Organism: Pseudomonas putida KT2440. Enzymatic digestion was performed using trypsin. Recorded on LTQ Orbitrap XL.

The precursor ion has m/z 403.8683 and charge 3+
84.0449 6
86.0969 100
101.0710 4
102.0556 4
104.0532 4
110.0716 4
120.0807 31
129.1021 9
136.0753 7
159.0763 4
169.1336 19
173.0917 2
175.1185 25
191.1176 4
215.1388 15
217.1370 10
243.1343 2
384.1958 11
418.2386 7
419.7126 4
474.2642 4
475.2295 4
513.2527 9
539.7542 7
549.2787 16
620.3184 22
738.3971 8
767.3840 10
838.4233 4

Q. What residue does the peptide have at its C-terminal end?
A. Arginine, symbol R.

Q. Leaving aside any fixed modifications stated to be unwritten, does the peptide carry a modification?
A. Nope.

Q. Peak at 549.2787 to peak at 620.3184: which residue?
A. Taking the difference yields 71.0397, in agreement with alanine (A), residue mass 71.0371.

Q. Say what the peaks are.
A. Imm-E-H2O at 84.0449; Imm-L/I at 86.0969; Imm-E at 102.0556; Imm-M at 104.0532; Imm-F at 120.0807; y1 at 175.1185; a2 at 215.1388; b2 at 243.1343; y6++ at 384.1958; y3 at 418.2386; y7++ at 419.7126; y8-H2O++ at 475.2295; y9-H2O++ at 539.7542; y4 at 549.2787; y5 at 620.3184; y6 at 767.3840; y7 at 838.4233

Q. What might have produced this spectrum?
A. LEEAFAMKDR
Confidence in the match: confident

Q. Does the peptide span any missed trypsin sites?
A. Number missed: 1, directly after K8.

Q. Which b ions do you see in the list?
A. b2.